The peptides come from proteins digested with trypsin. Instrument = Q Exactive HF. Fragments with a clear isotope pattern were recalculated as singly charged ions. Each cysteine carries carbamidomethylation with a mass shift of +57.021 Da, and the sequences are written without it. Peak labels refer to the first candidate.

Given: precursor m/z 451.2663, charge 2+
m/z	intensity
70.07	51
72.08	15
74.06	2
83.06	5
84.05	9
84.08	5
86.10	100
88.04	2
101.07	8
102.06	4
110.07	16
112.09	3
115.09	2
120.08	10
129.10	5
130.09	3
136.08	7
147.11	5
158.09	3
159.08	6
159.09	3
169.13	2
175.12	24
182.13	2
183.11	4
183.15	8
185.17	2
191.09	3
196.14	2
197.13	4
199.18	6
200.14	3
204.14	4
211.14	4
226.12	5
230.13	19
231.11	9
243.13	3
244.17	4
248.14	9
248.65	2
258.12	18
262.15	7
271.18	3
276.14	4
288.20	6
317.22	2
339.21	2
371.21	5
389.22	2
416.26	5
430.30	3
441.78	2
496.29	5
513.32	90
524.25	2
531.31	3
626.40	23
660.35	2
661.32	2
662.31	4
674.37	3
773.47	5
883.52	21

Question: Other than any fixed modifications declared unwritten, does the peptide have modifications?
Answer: No, none.

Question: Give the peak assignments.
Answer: y1 +R 175.12, y2 +L 288.20, y3 +Q 416.26, y4 +P 513.32, y5 +L 626.40, y6 +F 773.47, b2 +QF 276.14, b3 +L 389.22, y1-NH3 158.09, y2-NH3 271.18, y4-NH3 496.29, y4-NH3(2+) 248.65, b2-H2O 258.12, b3-H2O 371.21, a1 101.07, a2 248.14, int LP-CO 183.15, int LP 211.14, int PQ 226.12, int LPQ 339.21, imm(P) 70.07, imm(Q-NH3) 84.05, imm(L/I) 86.10, imm(R-NH3) 112.09, imm(F) 120.08

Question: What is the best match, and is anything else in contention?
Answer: QFLPQLR
ID confidence: 99%

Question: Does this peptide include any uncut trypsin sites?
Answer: Zero.

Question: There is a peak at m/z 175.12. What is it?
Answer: Assignment for m/z 175.12: y1, i.e. the last residue (R), charge 1+.

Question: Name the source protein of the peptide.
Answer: Oxidoreductase (SRIMR7_11770, A0ABY3YYB3), residues 114 to 120.

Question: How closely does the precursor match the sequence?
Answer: The error is -0.1 ppm relative to the theoretical m/z of 451.2663.